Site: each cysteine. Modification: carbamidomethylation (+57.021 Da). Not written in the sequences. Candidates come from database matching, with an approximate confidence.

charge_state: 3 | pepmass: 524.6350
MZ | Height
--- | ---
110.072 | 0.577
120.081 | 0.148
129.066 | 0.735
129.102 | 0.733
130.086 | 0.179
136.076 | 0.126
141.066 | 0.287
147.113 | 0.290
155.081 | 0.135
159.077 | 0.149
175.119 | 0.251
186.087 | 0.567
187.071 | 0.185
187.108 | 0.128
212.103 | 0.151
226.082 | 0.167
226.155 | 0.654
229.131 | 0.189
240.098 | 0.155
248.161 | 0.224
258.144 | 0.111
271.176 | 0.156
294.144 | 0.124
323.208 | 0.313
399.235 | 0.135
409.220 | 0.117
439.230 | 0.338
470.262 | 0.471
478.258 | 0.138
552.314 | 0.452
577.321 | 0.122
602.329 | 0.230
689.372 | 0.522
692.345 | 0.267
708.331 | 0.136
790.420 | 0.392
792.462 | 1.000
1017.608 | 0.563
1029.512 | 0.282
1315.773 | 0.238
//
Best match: GAGAGAGLPKPPKPPEK (prob. 99%)
PTMs: none; Calculated mass: 1570.8831 Da; Intensity explained: 44%; Bond coverage: 8 of 16; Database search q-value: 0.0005; Measured neutral mass: 1570.883 Da
Marked peaks: 129.066 -> b2 | 129.102 -> y1-H2O | 130.086 -> y1-NH3 | 147.113 -> y1 | 186.087 -> b3 | 187.108 -> y3²⁺ | 258.144 -> y2-H2O | 323.208 -> int PKP | 470.262 -> y4 | 792.462 -> y7 | 1017.608 -> y9 | 1315.773 -> y13

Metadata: Species listed for the study: Spodoptera frugiperda and Trichoplusia ni. Peptides were generated by digestion with trypsin. Fragments with a clear isotope pattern were recalculated as singly charged ions.